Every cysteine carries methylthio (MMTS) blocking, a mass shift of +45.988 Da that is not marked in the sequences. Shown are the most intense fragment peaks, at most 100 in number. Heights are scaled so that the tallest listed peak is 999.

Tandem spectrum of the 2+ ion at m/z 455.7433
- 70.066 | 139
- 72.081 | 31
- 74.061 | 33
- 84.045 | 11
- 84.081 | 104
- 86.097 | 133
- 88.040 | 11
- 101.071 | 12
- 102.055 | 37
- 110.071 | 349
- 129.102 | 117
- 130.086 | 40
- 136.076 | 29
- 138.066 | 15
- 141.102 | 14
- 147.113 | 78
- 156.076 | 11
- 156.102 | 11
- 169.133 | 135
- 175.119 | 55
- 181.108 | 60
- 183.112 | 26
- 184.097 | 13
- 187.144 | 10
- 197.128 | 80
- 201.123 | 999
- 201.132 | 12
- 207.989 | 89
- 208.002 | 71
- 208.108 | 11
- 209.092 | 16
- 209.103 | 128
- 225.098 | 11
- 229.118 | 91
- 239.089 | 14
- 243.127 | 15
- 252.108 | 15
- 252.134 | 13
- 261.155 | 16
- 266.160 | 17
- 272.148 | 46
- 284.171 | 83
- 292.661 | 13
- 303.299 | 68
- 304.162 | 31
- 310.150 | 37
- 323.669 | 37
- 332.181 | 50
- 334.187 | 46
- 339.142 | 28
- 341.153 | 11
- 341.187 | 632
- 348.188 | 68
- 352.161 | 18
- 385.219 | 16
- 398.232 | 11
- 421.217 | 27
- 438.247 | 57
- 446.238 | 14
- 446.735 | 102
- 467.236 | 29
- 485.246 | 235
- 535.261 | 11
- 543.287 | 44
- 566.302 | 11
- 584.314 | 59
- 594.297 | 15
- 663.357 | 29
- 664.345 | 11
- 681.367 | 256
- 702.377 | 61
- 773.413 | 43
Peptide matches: {"HAGVLEER": "tentative", "HAIPSTER": "tentative"}
More than one peptide fits the precursor and some of the fragments.
Fragment annotation (best match): {"V immonium": 72.081, "E-H2O immonium": 84.045, "L/I immonium": 86.097, "E immonium": 102.055, "H immonium": 110.071, "y1": 175.119, "a2": 181.108, "b2": 209.103, "y2": 304.162, "parent-H2O²⁺": 446.735, "y6": 702.377, "y7": 773.413}

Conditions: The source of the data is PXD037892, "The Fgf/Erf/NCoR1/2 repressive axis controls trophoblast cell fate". Origin (species): Mus musculus. Recorded for this sample: strain: TSGFP trophoblast stem cell line; material: trophoblast stem cells; genotype: Tbl1x-3xFlag overexpression; treatment: PD0325901; dose: 3 µM; extract: anti-FLAG co-immunoprecipitation of nuclear extract, on-bead digest; method: Q Exactive HF. The digesting enzyme was trypsin. MS/MS fragmentation: HCD.